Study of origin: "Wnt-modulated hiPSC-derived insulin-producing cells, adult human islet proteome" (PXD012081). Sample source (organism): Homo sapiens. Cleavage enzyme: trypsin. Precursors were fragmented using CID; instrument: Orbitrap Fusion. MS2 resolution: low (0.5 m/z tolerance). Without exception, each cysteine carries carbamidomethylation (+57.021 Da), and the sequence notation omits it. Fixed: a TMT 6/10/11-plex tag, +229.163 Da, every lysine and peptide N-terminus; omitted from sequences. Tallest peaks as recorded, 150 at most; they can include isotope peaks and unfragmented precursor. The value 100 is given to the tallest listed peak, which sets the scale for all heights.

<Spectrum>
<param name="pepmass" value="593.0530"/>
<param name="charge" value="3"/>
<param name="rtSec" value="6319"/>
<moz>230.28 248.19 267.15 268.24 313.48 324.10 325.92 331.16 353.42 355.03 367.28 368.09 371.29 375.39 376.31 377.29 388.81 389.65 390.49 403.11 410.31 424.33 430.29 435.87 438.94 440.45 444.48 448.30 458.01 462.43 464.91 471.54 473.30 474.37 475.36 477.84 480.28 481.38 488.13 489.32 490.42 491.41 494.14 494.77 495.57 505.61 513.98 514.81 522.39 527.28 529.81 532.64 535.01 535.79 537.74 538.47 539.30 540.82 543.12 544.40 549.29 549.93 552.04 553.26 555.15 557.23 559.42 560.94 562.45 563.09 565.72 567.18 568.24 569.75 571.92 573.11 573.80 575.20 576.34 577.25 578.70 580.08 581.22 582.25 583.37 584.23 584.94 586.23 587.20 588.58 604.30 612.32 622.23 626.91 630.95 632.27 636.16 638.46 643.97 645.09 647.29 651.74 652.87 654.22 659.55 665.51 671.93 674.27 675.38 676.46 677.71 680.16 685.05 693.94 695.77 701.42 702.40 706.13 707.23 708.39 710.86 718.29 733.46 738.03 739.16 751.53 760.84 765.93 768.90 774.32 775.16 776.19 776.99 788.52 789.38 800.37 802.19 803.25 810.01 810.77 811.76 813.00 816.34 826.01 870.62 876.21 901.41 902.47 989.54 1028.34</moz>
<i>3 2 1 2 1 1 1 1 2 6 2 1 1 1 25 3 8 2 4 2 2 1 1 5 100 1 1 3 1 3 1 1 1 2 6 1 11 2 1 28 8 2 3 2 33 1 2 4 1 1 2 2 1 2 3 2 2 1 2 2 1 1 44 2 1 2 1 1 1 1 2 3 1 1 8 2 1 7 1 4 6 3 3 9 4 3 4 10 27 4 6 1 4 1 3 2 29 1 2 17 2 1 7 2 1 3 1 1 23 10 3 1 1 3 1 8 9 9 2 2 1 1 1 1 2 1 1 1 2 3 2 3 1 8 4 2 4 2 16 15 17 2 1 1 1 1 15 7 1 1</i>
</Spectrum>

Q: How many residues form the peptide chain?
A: The peptide is 10 residues long.

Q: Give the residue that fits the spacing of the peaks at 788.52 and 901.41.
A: The gap amounts to 112.89; the matching residue is leucine or isoleucine (L/I) at residue mass 113.08.

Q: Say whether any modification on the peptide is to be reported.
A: No modifications to list.

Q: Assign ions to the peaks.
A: 376.31: y1, 489.32: y2, 675.38: y4, 788.52: y5, 901.41: y6, 438.94: b4²⁺, 495.57: b5²⁺, 552.04: b6²⁺, 645.09: b8²⁺, 701.42: b9²⁺, 586.23: b7-H2O²⁺, 377.29: y1 iso1, 490.42: y2 iso1, 676.46: y4 iso1, 789.38: y5 iso1, 902.47: y6 iso1

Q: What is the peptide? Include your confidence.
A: {"KSSDILSVLK": "very high, 99%"}

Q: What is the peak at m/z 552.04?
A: Assignment for m/z 552.04: b6²⁺, i.e. the first 6 residues (KSSDIL), charge 2+.

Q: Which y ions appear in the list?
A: y1, y2, y4, y5 and y6.

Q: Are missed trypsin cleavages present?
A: Yes, 1: after K1.